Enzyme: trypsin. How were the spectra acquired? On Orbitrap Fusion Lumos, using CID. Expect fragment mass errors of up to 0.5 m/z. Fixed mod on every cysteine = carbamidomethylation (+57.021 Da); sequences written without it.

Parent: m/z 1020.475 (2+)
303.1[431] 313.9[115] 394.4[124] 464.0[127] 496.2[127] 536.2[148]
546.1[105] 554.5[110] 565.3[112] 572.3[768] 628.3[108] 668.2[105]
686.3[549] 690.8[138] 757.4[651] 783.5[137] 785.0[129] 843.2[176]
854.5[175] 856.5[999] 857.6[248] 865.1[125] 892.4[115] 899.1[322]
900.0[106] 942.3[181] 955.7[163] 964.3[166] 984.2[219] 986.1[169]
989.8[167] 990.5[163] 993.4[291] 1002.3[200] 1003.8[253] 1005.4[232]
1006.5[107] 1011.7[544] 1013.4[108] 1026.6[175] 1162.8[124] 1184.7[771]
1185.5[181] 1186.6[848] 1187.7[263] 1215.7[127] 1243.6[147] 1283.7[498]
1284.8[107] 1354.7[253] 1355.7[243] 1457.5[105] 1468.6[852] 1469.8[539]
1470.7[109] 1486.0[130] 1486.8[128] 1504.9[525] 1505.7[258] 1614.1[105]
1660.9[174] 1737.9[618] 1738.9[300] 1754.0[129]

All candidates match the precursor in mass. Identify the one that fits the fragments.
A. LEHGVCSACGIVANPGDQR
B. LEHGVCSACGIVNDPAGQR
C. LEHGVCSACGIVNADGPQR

A

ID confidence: 99%
Fragment assignments: {"303.1": "y2", "536.2": "b5", "572.3": "y5", "668.2": "a6 or y6-H2O", "686.3": "y6", "757.4": "y7", "783.5": "b7", "854.5": "b8", "856.5": "y8", "857.6": "y8 isotope", "964.3": "y18++", "1011.7": "p-H2O++", "1026.6": "y10", "1184.7": "b11", "1185.5": "b11 isotope", "1186.6": "y11", "1187.7": "y11 isotope", "1283.7": "b12", "1284.8": "b12 isotope", "1354.7": "b13", "1355.7": "b13 isotope", "1468.6": "b14", "1469.8": "b14 isotope", "1504.9": "y14", "1505.7": "y14 isotope", "1660.9": "y16", "1737.9": "b17", "1738.9": "b17 isotope"}